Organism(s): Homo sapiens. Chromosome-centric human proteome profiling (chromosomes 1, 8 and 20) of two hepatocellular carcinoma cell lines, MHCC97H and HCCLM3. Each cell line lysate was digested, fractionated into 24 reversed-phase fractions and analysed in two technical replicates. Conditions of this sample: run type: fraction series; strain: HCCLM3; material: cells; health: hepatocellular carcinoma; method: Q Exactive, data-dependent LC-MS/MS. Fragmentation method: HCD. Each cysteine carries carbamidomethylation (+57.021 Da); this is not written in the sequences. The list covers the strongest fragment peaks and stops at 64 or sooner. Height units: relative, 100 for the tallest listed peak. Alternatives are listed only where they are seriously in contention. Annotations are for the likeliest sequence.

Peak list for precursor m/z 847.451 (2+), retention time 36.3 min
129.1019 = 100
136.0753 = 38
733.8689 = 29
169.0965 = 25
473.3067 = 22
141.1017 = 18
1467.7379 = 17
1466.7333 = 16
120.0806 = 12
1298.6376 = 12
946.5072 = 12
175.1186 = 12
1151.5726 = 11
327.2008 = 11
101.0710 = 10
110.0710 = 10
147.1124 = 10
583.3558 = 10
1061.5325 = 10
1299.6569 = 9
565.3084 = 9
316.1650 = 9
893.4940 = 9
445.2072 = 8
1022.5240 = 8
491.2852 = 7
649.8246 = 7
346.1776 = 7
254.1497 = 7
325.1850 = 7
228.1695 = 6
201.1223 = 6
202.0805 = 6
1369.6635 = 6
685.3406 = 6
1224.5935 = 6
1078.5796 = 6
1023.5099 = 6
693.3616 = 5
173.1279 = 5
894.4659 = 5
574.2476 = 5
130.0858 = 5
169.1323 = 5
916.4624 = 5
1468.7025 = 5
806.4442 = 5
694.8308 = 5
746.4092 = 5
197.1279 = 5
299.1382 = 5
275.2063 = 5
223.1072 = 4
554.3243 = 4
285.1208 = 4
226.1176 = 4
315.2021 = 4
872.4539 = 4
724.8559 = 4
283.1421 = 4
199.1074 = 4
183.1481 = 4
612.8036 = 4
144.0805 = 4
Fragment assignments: 147.1124 is y1 +K | 275.2063 is y2 +K | 473.3067 is y4 +PT | 893.4940 is y7 +FCL | 1022.5240 is y8 +E | 1151.5726 is y9 +E | 1298.6376 is y10 +F | 649.8246 is y10^2 | 1369.6635 is y11 +A | 685.3406 is y11^2 | 1466.7333 is y12 +P | 733.8689 is y12^2 | 228.1695 is b2 +VK | 129.1019 is y1-18 | 130.0858 is y1-17 | 724.8559 is y12-18^2 | 316.1650 is int PAF | 327.2008 is int PTK | 445.2072 is int PAFE | 574.2476 is int PAFEE | 120.0806 is imm. F | 1467.7379 is y12+i
Peptide: VKPAFEEFCLPTKK
Estimated confidence: 0.99
Molecular formula: C79H124N18O21S; Calculated mass: 1692.8909 Da; Matched intensity: 50%; Cleavages seen: 9 of 13; Neutral mass: 1692.887 Da; Order taken from the database: V1-K2, F8-L10, P11-T12